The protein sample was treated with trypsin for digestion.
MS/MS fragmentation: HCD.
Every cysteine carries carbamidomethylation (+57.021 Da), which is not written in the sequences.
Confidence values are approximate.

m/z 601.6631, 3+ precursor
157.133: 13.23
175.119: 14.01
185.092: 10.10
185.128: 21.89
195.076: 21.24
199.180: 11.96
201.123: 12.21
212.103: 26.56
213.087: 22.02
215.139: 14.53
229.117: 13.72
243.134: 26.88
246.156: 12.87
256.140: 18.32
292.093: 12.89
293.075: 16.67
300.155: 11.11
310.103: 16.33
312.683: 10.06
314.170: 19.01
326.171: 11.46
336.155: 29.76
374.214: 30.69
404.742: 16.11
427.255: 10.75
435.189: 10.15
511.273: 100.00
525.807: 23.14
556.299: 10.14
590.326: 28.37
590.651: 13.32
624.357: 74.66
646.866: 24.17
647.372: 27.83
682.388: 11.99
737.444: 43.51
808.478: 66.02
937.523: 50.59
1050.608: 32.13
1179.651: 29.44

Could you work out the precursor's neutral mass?
(m/z − 1.00728) × 3 = 1801.967 Da.

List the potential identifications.
  NPDLALELEALLHQAR	near certain, 99%

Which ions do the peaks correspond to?
internal-LA-CO at 157.13, y1 at 175.12, internal-PD-CO at 185.09, internal-LA at 185.13, b2-NH3 at 195.08, internal-DL-CO at 201.12, b2 at 212.10, internal-PD at 213.09, internal-LE-CO at 215.14, internal-DL at 229.12, internal-LE at 243.13, y2 at 246.16, y4 2+ at 256.14, internal-DLA at 300.16, b3-NH3 at 310.10, y5 2+ at 312.68, internal-ALE at 314.17, internal-PDL at 326.17, y3 at 374.21, y7 2+ at 404.74, internal-LALE at 427.26, y4 at 511.27, y9 2+ at 525.81, y10 2+ at 590.33, y5 at 624.36, y11 2+ at 646.87, y11 2+ M+1 at 647.37, y12 2+ at 682.39, y6 at 737.44, y7 at 808.48, y8 at 937.52, y9 at 1050.61, y10 at 1179.65

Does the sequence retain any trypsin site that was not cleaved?
There are none.

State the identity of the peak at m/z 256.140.
m/z 256.140 is labelled y4 2+, which refers to the last 4 residues (HQAR), charge 2+.

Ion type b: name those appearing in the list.
b2.